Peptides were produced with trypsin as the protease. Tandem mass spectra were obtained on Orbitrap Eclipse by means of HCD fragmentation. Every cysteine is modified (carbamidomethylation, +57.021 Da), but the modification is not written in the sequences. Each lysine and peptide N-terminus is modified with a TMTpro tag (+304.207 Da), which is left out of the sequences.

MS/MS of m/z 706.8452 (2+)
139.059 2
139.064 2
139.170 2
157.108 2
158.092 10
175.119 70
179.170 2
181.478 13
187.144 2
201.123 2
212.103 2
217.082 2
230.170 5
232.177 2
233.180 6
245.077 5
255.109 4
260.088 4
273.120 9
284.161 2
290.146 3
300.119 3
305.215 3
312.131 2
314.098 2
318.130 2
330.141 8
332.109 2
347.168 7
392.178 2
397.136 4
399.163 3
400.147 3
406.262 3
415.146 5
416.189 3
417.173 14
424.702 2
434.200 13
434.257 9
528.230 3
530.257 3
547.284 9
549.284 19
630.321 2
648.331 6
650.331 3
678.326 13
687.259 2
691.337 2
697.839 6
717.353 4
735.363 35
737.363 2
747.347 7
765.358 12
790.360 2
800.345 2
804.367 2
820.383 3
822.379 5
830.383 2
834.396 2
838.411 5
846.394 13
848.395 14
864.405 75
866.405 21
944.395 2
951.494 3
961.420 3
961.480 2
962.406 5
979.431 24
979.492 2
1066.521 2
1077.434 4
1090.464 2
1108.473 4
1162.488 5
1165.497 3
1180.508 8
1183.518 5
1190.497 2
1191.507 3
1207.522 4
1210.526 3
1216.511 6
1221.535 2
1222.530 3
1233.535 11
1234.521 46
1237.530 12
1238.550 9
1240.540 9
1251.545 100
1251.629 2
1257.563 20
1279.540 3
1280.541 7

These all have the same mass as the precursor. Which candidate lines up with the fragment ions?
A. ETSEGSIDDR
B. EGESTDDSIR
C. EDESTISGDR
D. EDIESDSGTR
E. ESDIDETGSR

C.

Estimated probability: 99%
Matched peaks:
- 175.119: y1
- 290.146: y2
- 347.168: y3
- 434.200: y4
- 547.284: y5
- 648.331: y6
- 735.363: y7
- 864.405: y8
- 979.431: y9
- 434.257: b1
- 549.284: b2
- 678.326: b3
- 765.358: b4
- 866.405: b5
- 979.492: b6
- 1066.521: b7
- 157.108: y1-H2O
- 158.092: y1-NH3
- 273.120: y2-NH3
- 330.141: y3-NH3
- 416.189: y4-H2O
- 417.173: y4-NH3
- 530.257: y5-NH3
- 630.321: y6-H2O
- 717.353: y7-H2O
- 846.394: y8-H2O
- 961.420: y9-H2O
- 962.406: y9-NH3
- 747.347: b4-H2O
- 848.395: b5-H2O
- 961.480: b6-H2O
- 406.262: a1
- 650.331: a3
- 737.363: a4
- 838.411: a5
- 951.494: a6
- 697.839: parent-H2O++
- 201.123: internal IS
- 217.082: internal ES
- 245.077: internal DE
- 260.088: internal SGD
- 300.119: internal EST-H2O
- 314.098: internal DES-H2O
- 318.130: internal EST
- 332.109: internal DES
- 305.215: whole tag